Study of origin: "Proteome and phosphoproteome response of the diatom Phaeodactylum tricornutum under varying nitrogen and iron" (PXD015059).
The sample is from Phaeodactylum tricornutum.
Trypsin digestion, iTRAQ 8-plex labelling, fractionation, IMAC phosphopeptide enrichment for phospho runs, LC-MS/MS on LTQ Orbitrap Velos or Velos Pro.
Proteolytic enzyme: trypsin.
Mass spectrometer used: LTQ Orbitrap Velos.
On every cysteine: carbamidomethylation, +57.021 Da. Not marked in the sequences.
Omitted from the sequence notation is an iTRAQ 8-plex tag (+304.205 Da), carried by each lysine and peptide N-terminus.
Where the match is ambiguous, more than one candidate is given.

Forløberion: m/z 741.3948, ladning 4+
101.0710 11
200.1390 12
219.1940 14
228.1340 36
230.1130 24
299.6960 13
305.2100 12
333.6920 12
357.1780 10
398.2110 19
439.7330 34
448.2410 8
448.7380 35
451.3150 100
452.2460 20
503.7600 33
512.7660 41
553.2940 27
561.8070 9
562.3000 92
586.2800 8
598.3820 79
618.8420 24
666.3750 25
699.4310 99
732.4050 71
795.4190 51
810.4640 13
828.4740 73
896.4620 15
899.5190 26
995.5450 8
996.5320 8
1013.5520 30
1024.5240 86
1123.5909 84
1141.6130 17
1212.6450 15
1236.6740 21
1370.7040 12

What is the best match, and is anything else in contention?
M(ox)TLETQVINLESAAQNAETFK
Probability correct: 99%

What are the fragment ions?
immonium Q (101.0710); internal QV-CO (200.1390); internal QV (228.1340); internal TQ (230.1130); y2++ (299.6960); intact tag (305.2100); internal NLE (357.1780); y1 (451.3150); b1 (452.2460); b2 (553.2940); y7-H2O++ (562.3000); y2 (598.3820); b3 (666.3750); y3 (699.4310); b4 (795.4190); y4-H2O (810.4640); y4 (828.4740); b5 (896.4620); y5 (899.5190); y6-H2O (995.5450); y6-NH3 (996.5320); y6 (1013.5520); b6 (1024.5240); b7 (1123.5909); y7 (1141.6130); y8 (1212.6450); b8 (1236.6740); y10 (1370.7040)

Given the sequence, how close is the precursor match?
We calculate m/z 741.3967, so the error is -2.6 ppm.